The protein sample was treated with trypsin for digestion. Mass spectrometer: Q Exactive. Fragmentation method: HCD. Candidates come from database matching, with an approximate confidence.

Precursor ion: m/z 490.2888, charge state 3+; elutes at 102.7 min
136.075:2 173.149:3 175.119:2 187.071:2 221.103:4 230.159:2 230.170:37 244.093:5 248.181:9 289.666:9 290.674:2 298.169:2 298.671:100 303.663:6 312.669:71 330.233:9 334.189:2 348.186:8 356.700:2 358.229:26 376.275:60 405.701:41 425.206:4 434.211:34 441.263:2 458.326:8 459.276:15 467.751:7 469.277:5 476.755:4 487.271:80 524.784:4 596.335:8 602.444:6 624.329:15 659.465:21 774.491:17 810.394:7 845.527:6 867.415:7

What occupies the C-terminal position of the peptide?
Lysine, i.e. K.

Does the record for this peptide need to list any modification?
Yes. Modification list: a TMT 6/10/11-plex tag on the N-terminus and a TMT 6/10/11-plex tag on K9.

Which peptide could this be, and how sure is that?
[+229.1629]-QEHADGLLK[+229.1629]
Confidence: 99%

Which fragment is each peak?
376.28 -> y1; 602.44 -> y3; 659.47 -> y4; 330.23 -> y4^2; 774.49 -> y5; 845.53 -> y6; 358.23 -> b1; 487.27 -> b2; 624.33 -> b3; 312.67 -> b3^2; 348.19 -> b4^2; 810.39 -> b5; 405.70 -> b5^2; 867.42 -> b6; 434.21 -> b6^2; 303.66 -> b3-H2O^2; 425.21 -> b6-H2O^2; 459.28 -> a2; 596.34 -> a3; 187.07 -> internal AD; 244.09 -> internal ADG; 230.17 -> tag ion

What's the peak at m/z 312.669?
Ion b3^2 is the peak at m/z 312.669: the first 3 residues (QEH), charge 2+.